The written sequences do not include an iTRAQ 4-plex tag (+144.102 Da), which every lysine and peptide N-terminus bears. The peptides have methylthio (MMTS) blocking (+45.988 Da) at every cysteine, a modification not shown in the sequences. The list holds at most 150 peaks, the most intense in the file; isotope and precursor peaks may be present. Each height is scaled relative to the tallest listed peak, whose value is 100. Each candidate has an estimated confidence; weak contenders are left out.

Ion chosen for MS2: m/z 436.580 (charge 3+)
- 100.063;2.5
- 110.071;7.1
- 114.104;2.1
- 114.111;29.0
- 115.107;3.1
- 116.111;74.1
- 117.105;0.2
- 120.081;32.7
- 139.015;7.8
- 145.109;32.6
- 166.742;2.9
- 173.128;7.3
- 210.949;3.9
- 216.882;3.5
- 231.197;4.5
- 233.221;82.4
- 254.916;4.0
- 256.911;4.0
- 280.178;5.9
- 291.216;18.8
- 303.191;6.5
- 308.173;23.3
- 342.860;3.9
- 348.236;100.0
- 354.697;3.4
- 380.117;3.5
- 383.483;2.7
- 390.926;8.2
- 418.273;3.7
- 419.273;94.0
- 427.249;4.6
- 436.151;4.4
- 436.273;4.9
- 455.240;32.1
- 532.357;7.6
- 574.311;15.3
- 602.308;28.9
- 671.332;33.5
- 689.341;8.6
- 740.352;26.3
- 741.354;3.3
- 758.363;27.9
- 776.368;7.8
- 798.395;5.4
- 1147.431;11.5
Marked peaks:
291.216	y(1)
348.236	y(2)
419.273	y(3)
532.357	y(4)
427.249	y(7)(2+)
308.173	b(1)
455.240	b(2)
602.308	b(3)
689.341	b(4)
776.368	b(5)
671.332	b(4)-H2O
758.363	b(5)-H2O
280.178	a(1)
574.311	a(3)
120.081	immonium F
145.109	whole tag
114.104	reporter ion
114.111	reporter ion
115.107	reporter ion
116.111	reporter ion
117.105	reporter ion
Proposed peptide: YFFSSLAGK, probability 0.99
Formula: C58[13C]6H94N12[15N]2O15
Monoisotopic mass: 1306.7165 Da
Explained intensity: 73%
Backbone bonds with an ion: 8 of 8
Neutral mass: 1306.718 Da
Stretches of unproven order: none

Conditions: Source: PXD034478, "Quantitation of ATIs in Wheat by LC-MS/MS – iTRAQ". Species listed for the study: Triticum aestivum and Triticum turgidum subsp. durum. The sample: material: wholemeal flour (grain); extract: total extractable protein (50% 1-propanol, Tris-HCl, DTT), tryptic peptides; itraq mix: control cultivar (114, 116) and ATI-silenced line (115, 117). The protein sample was treated with trypsin for digestion. Spectra were acquired on Q Exactive HF.